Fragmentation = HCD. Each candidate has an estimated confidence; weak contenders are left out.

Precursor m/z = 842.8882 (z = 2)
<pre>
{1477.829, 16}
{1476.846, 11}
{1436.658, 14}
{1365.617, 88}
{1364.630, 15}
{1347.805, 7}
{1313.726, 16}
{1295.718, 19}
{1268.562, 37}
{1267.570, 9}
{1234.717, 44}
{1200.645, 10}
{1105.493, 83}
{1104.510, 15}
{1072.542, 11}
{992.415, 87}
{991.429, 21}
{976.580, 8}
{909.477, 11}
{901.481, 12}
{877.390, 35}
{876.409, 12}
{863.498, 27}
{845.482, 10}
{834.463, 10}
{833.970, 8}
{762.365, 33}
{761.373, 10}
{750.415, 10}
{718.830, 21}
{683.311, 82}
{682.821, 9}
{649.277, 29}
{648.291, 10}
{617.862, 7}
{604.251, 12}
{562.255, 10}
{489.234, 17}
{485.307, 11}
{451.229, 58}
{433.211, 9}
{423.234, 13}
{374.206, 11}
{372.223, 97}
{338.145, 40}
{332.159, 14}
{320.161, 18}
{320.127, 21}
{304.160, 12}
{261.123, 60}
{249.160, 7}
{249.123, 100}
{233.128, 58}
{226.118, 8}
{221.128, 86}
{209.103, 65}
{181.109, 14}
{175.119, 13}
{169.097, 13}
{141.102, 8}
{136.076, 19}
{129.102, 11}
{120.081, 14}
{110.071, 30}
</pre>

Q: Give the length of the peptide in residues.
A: The peptide has 14 residues.

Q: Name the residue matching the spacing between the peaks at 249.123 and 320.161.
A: The gap equals 71.038 and corresponds to alanine (A), which has a residue mass of 71.037.

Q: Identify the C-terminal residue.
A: It is arginine (R).

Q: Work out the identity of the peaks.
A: 120.081 = immonium F, 136.076 = immonium Y, 141.102 = internal AP-28, 169.097 = internal AP, 175.119 = y_1, 221.128 = a_2, 233.128 = internal PY-28, 249.123 = b_2, 261.123 = internal PY, 304.160 = y_2, 320.161 = b_3, 332.159 = internal APY, 374.206 = internal PYI, 489.234 = internal PYID, 649.277 = y_5, 683.311 = y_11^2, 718.830 = y_12^2, 762.365 = y_6, 877.390 = y_7, 992.415 = y_8, 1105.493 = y_9, 1268.562 = y_10, 1365.617 = y_11, 1436.658 = y_12

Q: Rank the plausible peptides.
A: TFAPYIDDLSEEQ[Deamidated]R
Certainty: very strong, 99%

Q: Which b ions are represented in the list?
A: b2 and b3.

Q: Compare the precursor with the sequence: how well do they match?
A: Calc. m/z 842.8887, error -0.6 ppm.

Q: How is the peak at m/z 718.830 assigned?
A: m/z 718.830 is y_12^2: the last 12 residues (APYIDDLSEEQR), charge 2+.

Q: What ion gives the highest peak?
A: m/z 249.123 represents b_2, namely the first 2 residues (TF), charge 1+.